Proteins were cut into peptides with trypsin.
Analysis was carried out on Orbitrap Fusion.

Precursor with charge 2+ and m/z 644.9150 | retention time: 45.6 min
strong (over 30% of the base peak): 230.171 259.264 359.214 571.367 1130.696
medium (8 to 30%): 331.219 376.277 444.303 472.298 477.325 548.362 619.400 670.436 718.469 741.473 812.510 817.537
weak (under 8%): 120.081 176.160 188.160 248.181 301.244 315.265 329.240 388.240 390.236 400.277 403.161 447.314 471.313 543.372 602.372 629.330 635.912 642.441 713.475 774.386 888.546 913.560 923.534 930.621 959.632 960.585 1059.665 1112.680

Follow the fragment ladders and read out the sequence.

The precursor has m/z 644.9150 and charge 2+, which gives a neutral mass of 1287.815 Da.

Start at 19.018 (water plus a proton) and follow the y series from the C-terminus:
y1 376.277: +357.259 = K(+229.16)
y2 477.325: +101.048 = T
y3 548.362: +71.037 = A
y4 619.400: +71.038 = A
y5 718.469: +99.069 = V
y6 817.537: +99.068 = V
y7 930.621: +113.084 = L/I
Whole peptide (MH+) minus the last y ion: 358.20 = E with the terminal +229.16

b ions: N-terminus first, starting mass one proton (1.007):
b1 359.214: +358.207 = E with the terminal +229.16
b2 472.298: +113.084 = L/I
b3 571.367: +99.069 = V
b4 670.436: +99.069 = V
b5 741.473: +71.037 = A
b6 812.510: +71.037 = A
b7 913.560: +101.050 = T
Beyond the last b ion, up to the whole peptide (MH+, less water): 357.25 = K(+229.16)

Match = (tmt)-EIVVAATK(tmt), mass (calc.) = 1287.817 Da. The masses do not tell L from I, so that choice is not read from the ladders.

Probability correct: 0.99
Peak identities: 376.277 (y1) | 477.325 (y2) | 548.362 (y3) | 619.400 (y4) | 718.469 (y5) | 817.537 (y6) | 930.621 (y7) | 359.214 (b1) | 472.298 (b2) | 571.367 (b3) | 670.436 (b4) | 741.473 (b5) | 812.510 (b6) | 913.560 (b7) | 602.372 (y4-NH3) | 331.219 (a1) | 444.303 (a2) | 543.372 (a3) | 642.441 (a4) | 713.475 (a5) | 635.912 (precursor-H2O²⁺) | 230.171 (tag ion)